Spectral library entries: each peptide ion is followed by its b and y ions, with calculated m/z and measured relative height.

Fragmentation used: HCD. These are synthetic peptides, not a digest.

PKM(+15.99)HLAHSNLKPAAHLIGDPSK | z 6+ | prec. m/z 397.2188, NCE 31
147.113: 366 <y1>
166.102: 226 <y3++>
226.155: 214 <b2>
234.145: 622 <y2>
255.628: 43 <b4++>
331.198: 999 <y3>
344.840: 37 <b9+++>
373.190: 44 <b3>
416.218: 170 <b7++>
459.734: 63 <b8++>
503.246: 330 <y5>
504.942: 191 <b14+++>
510.249: 28 <b4>
516.756: 310 <b9++>
550.628: 630 <b15+++>
553.304: 39 <y11++>
573.298: 174 <b10++>
588.323: 41 <b16+++>
616.330: 70 <y6>
637.345: 36 <b11++>
694.370: 68 <b6>
729.414: 34 <y7>

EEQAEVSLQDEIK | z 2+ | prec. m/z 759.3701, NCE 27
147.113: 145 <y1>
259.092: 106 <b2>
260.197: 72 <y2>
387.151: 141 <b3>
389.239: 43 <y3>
458.188: 88 <b4>
504.266: 114 <y4>
587.231: 117 <b5>
630.328: 33 <y11++>
632.325: 150 <y5>
686.299: 128 <b6>
745.409: 183 <y6>
832.441: 999 <y7>
931.509: 579 <y8>
1060.552: 446 <y9>
1131.589: 389 <y10>
1259.648: 49 <y11>

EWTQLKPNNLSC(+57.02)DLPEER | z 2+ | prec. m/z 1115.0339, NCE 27
175.119: 102 <y1>
304.162: 79 <y2>
316.129: 77 <b2>
417.177: 48 <b3>
530.257: 218 <y4>
545.235: 150 <b4>
643.341: 347 <y5>
658.320: 338 <b5>
722.330: 46 <y12++>
842.920: 52 <y14++>
906.949: 44 <y15++>
918.399: 35 <y7>
957.473: 143 <y16++>
1005.431: 56 <y8>
1050.513: 41 <y17++>
1118.515: 36 <y9>
1232.558: 28 <y10>
1443.653: 999 <y12>
1571.748: 130 <y13>
1586.727: 119 <b13>
1684.832: 45 <y14>
1699.811: 37 <b14>

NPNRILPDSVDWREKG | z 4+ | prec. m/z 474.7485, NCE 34
204.134: 79 <y2>
241.627: 220 <b4++>
298.169: 89 <b5++>
326.166: 45 <y8+++>
333.177: 47 <y3>
338.182: 929 <y5++>
354.711: 29 <b6++>
395.696: 81 <y6++>
396.860: 141 <y10+++>
445.230: 122 <y7++>
472.249: 68 <y12+++>
482.247: 349 <b4>
488.746: 246 <y8++>
546.259: 249 <y9++>
562.297: 50 <y14+++>
594.648: 47 <y15+++>
594.786: 999 <y10++>
651.328: 31 <y11++>
675.357: 809 <y5>
708.415: 131 <b6>
790.384: 645 <y6>
889.453: 124 <y7>
976.485: 335 <y8>
1091.512: 295 <y9>
1188.564: 28 <y10>

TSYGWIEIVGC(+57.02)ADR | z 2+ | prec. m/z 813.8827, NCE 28
175.119: 168 <y1>
189.087: 64 <b2>
290.146: 19 <y2>
352.150: 15 <b3>
361.183: 54 <y3>
409.172: 98 <b4>
521.214: 66 <y4>
578.235: 563 <y5>
595.251: 130 <b5>
677.304: 465 <y6>
708.335: 83 <b6>
790.388: 380 <y7>
837.378: 61 <b7>
919.430: 999 <y8>
950.462: 14 <b8>
1032.514: 908 <y9>
1218.594: 209 <y10>
1275.615: 373 <y11>
1438.678: 68 <y12>

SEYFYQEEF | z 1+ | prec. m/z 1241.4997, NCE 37
166.086: 171 <y1>
217.082: 999 <b2>
380.145: 619 <b3>
527.214: 61 <b4>

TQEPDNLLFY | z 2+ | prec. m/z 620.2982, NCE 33
182.081: 999 <y1>
230.114: 109 <b2>
329.150: 760 <y2>
359.156: 96 <b3>
685.279: 304 <b6>
798.363: 622 <b7>
911.447: 141 <b8>

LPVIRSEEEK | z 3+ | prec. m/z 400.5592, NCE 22
147.113: 14 <y1>
211.144: 27 <b2>
276.155: 36 <y2>
310.213: 5 <b3>
389.190: 2 <y6++>
405.198: 2 <y3>
445.733: 46 <y7++>
462.761: 14 <b8++>
495.267: 249 <y8++>
527.282: 6 <b9++>
543.793: 999 <y9++>
890.458: 5 <y7>

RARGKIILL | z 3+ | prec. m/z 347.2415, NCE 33
132.102: 556 <y1>
192.627: 55 <b3++>
221.138: 50 <b4++>
228.146: 17 <b2>
245.186: 117 <y2>
285.185: 746 <b5++>
328.739: 66 <y6++>
341.727: 859 <b6++>
398.269: 999 <b7++>
406.789: 45 <y7++>
441.268: 45 <b4>
454.811: 357 <b8++>
569.363: 75 <b5>
682.447: 193 <b6>
795.531: 60 <b7>

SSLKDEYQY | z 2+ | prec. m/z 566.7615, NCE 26
175.071: 248 <b2>
182.081: 987 <y1>
288.155: 22 <b3>
310.140: 189 <y2>
330.664: 25 <b6++>
412.195: 157 <b7++>
416.250: 37 <b4>
473.203: 35 <y3>
476.225: 345 <b8++>
479.729: 12 <y7++>
523.245: 6 <y8++>
531.277: 64 <b5>
602.246: 10 <y4>
660.320: 497 <b6>
717.273: 7 <y5>
823.383: 999 <b7>
845.368: 101 <y6>
951.442: 694 <b8>
958.452: 133 <y7>
1045.484: 9 <y8>

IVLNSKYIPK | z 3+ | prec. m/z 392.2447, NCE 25
147.113: 113 <y1>
213.160: 311 <b2>
244.166: 570 <y2>
357.250: 51 <y3>
368.224: 35 <y6++>
425.245: 239 <y7++>
481.787: 999 <y8++>
520.313: 53 <y4>
527.319: 18 <b5>
531.321: 674 <y9++>
648.408: 45 <y5>
735.440: 158 <y6>